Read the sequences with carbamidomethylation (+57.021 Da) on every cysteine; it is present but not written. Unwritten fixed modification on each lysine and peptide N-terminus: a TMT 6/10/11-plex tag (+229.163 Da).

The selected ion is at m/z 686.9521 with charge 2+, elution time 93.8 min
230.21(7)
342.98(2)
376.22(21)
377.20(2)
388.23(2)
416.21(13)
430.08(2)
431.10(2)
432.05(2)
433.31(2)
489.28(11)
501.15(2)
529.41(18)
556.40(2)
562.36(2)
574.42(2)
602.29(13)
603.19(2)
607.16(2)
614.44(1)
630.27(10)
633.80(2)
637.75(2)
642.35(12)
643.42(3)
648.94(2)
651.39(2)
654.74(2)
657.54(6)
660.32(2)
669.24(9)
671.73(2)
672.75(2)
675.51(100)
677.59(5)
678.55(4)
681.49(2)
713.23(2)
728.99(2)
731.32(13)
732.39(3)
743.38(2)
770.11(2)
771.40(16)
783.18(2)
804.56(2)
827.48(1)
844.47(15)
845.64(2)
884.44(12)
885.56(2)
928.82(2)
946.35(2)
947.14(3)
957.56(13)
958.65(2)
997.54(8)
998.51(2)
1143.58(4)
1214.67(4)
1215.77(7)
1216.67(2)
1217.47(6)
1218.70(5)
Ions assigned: 376.22 y1 +K; 489.28 y2 +I; 602.29 y3 +L; 731.32 y4 +E; 844.47 y5 +I; 957.56 y6 +L; 416.21 b1 +W; 529.41 b2 +L; 642.35 b3 +I; 771.40 b4 +E; 884.44 b5 +L; 997.54 b6 +I; 388.23 a1; 501.15 a2; 743.38 a4; 377.20 y1 13C; 603.19 y3 13C; 643.42 b3 13C; 732.39 y4 13C; 845.64 y5 13C; 885.56 b5 13C; 958.65 y6 13C; 998.51 b6 13C
Top hit: WLIELIK
Estimated confidence: very strong, 99%
Modifications: only the fixed ones; Theoretical neutral mass: 1371.8896 Da; Error: +0.1 ppm; Share of listed intensity explained: 46%; Cleavages seen: 6 of 6; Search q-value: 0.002

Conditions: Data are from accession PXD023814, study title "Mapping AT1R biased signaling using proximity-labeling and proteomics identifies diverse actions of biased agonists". organism=Homo sapiens. Experimental condition: material: cells (streptavidin-enriched proximity-labeled proteins); genotype: doxycycline-inducible AT1R-APEX overexpression; extract: biotin-streptavidin enrichment; method: TMT multiplexed labeling, Orbitrap. Proteolytic enzyme: trypsin. The fragments were produced by CID. Fragment tolerance: 0.5 m/z.